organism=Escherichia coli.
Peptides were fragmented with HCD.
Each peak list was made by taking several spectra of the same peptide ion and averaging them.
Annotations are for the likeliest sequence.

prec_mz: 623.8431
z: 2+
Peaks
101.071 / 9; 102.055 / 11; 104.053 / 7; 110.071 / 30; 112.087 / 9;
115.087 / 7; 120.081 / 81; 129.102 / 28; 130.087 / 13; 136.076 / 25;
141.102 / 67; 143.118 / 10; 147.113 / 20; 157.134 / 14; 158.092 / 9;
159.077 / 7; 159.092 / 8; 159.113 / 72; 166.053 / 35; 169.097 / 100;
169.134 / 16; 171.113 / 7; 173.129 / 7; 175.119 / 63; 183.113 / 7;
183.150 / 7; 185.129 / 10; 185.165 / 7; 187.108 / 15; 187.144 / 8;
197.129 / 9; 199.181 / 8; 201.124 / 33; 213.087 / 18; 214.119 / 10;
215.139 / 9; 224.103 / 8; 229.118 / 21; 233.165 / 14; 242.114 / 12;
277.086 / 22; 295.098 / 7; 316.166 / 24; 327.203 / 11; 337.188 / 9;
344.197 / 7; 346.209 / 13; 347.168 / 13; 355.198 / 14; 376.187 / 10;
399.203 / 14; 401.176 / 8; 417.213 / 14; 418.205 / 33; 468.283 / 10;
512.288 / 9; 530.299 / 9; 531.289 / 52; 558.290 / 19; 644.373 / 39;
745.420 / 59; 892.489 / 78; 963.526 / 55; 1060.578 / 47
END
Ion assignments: 175.119: y(1) +R, 347.168: y(3) +GD, 418.205: y(4) +A, 531.289: y(5) +I, 644.373: y(6) +L, 745.420: y(7) +T, 892.489: y(8) +F, 963.526: y(9) +A, 1060.578: y(10) +P, 187.108: b(2) +SV, 355.198: b(4) +PA, 158.092: y(1)-NH3, 401.176: y(4)-NH3, 169.097: b(2)-H2O, 337.188: b(4)-H2O, 159.113: a(2), 327.203: a(4), 157.134: internal IA-CO, 169.134: internal VP-CO, 185.129: internal IA, 187.144: internal TL-CO, 197.129: internal VP, 215.139: internal TL, 316.166: internal PAF, 417.213: internal PAFT, 530.299: internal PAFTL, 112.087: imm. R-NH3, 120.081: imm. F
Call: SVPAFTLIAGDR, very strong
Chemical formula: C56H91N15O17
Explained intensity: 62%
Protein's organism: Escherichia coli